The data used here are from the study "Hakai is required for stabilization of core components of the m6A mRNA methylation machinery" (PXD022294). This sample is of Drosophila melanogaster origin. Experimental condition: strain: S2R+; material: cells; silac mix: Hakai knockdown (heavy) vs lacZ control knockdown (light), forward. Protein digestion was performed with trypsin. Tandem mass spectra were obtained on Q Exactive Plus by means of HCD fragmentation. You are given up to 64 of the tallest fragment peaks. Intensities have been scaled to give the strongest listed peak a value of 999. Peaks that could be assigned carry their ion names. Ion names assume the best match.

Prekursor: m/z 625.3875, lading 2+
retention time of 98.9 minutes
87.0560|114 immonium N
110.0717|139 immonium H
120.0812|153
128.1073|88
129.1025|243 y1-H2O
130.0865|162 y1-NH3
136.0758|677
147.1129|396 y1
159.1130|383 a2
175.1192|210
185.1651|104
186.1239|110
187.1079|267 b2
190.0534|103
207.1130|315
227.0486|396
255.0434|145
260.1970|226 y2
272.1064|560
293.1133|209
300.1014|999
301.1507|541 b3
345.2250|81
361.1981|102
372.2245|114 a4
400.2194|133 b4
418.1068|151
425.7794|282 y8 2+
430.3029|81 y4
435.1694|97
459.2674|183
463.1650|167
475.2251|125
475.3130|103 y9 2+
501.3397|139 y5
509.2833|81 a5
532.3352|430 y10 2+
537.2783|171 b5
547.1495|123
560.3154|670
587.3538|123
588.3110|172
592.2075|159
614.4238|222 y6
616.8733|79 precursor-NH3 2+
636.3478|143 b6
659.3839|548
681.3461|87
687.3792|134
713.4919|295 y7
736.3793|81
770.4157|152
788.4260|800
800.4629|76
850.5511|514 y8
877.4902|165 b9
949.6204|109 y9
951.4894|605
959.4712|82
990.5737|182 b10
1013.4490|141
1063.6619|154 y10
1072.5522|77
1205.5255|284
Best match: SVNVHVIAGLLK 99%
Molecular formula: C57H100N16O15 | Mass error: +4.0 ppm | Measured neutral mass: 1248.760 Da | Order not fixed by the main ion series: S1-V2